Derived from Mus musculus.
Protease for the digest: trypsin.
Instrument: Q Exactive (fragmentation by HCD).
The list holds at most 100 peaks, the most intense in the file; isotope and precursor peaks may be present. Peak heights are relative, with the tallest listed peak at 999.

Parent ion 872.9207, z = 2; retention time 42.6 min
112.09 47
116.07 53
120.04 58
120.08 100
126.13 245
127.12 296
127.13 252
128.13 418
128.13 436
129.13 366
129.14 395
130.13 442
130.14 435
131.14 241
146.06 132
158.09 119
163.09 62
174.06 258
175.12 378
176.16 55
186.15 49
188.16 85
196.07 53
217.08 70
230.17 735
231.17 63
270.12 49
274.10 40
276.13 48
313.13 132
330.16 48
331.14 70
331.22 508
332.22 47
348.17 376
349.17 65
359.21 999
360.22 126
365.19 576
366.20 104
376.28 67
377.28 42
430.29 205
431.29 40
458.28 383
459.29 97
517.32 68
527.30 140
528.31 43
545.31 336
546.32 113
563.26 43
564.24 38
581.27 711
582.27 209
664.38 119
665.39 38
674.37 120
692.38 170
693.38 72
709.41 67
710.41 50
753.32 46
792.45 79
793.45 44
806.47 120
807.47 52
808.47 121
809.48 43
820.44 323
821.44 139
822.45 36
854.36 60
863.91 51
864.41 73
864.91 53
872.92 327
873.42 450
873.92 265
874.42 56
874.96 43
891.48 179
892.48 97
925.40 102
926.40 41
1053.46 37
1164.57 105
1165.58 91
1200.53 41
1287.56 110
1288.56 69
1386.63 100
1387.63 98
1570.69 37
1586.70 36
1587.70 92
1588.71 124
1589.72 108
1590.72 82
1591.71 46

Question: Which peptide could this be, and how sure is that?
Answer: (+229.16)-EVSFQATGDSEW(+3.99)R (90%)

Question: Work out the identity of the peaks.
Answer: 175.12 is y1, 365.19 is y2, 581.27 is y4, 753.32 is y6, 854.36 is y7, 925.40 is y8, 1053.46 is y9, 1200.53 is y10, 1287.56 is y11, 1386.63 is y12, 359.21 is b1, 458.28 is b2, 545.31 is b3, 692.38 is b4, 820.44 is b5, 891.48 is b6, 1164.57 is b9, 158.09 is y1-NH3, 348.17 is y2-NH3, 563.26 is y4-H2O, 564.24 is y4-NH3, 527.30 is b3-H2O, 674.37 is b4-H2O, 331.22 is a1, 430.29 is a2, 517.32 is a3, 664.38 is a4, 792.45 is a5, 863.91 is precursor-H2O++, 864.41 is precursor-NH3++, 872.92 is precursor++, 217.08 is int. SE, 274.10 is int. TGD, 276.13 is int. FQ, 112.09 is immonium R-NH3, 120.08 is immonium F, 230.17 is tag ion, 126.13 is reporter ion, 127.12 is reporter ion, 127.13 is reporter ion, 128.13 is reporter ion, 128.13 is reporter ion, 129.13 is reporter ion, 129.14 is reporter ion, 130.13 is reporter ion, 130.14 is reporter ion, 131.14 is reporter ion, 231.17 is tag ion M+1, 332.22 is a1 M+1, 349.17 is y2-NH3 M+1, 360.22 is b1 M+1, 366.20 is y2 M+1, 431.29 is a2 M+1, 459.29 is b2 M+1, 528.31 is b3-H2O M+1, 546.32 is b3 M+1, 582.27 is y4 M+1, 665.39 is a4 M+1, 693.38 is b4 M+1, 793.45 is a5 M+1, 821.44 is b5 M+1, 822.45 is b5 M+2, 864.91 is precursor-NH3++ M+1, 873.42 is precursor++ M+1, 873.92 is precursor++ M+2, 874.42 is precursor++ M+3, 892.48 is b6 M+1, 926.40 is y8 M+1, 1165.58 is b9 M+1, 1288.56 is y11 M+1, 1387.63 is y12 M+1

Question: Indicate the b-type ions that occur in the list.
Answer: b1, b2, b3, b4, b5, b6 and b9.

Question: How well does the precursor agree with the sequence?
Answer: Compared with the calculated m/z (872.9206), the error amounts to +0.1 ppm.

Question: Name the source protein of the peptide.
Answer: Complement component 1 Q subcomponent-binding protein, mitochondrial (C1qbp, O35658), residues 204 to 216.